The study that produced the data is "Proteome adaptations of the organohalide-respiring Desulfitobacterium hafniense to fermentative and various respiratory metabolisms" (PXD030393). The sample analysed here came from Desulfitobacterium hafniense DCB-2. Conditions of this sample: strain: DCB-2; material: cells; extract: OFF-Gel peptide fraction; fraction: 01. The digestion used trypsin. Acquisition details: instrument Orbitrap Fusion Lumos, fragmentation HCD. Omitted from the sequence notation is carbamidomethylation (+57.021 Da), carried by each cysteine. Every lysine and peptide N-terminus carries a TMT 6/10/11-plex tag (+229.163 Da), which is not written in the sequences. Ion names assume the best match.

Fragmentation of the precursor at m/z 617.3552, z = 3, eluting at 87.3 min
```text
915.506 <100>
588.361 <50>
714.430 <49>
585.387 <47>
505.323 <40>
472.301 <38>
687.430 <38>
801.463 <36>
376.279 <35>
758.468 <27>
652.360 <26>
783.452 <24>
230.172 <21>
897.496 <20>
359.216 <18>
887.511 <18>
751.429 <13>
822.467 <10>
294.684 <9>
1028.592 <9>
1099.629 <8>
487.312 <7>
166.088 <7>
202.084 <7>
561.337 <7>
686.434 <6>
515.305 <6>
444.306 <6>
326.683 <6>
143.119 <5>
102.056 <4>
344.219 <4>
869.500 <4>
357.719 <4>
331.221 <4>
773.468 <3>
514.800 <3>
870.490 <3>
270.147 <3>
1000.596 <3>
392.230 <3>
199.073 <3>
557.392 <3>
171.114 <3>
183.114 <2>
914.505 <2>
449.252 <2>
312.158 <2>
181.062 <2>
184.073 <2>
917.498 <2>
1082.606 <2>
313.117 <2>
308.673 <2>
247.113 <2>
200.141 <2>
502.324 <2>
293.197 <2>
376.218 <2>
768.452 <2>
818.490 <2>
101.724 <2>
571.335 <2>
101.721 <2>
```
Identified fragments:
376.279	y1 +K
505.323	y2 +E
652.360	y3 +M[+15.9949]
326.683	y3^2
751.429	y4 +V
376.218	y4^2
822.467	y5 +A
359.216	b1 +E
472.301	b2 +I
585.387	b3 +L
714.430	b4 +E
801.463	b5 +S
915.506	b6 +N
1028.592	b7 +I
1099.629	b8 +A
487.312	y2-18
588.361	y3-64
294.684	y3-64^2
687.430	y4-64
344.219	y4-64^2
758.468	y5-64
783.452	b5-18
897.496	b6-18
1082.606	b8-17
331.221	a1
444.306	a2
557.392	a3
686.434	a4
773.468	a5
887.511	a6
1000.596	a7
143.119	int. AV-28
171.114	int. AV
184.073	int. SN-18
202.084	int. SN
247.113	int. VM[+15.9949]
102.056	immonium E
230.172	whole tag
Proposed peptides:
* EILESNIAVM[+15.9949]EK: 99%
Theoretical neutral mass: 1849.0272 Da; Cleavages seen: 11 of 11; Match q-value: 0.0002; From protein: MotA/TolQ/ExbB proton channel (Dhaf_4199, B8FTW4); Position in protein: 126-137; Species: Desulfitobacterium hafniense; Measured neutral mass: 1849.044 Da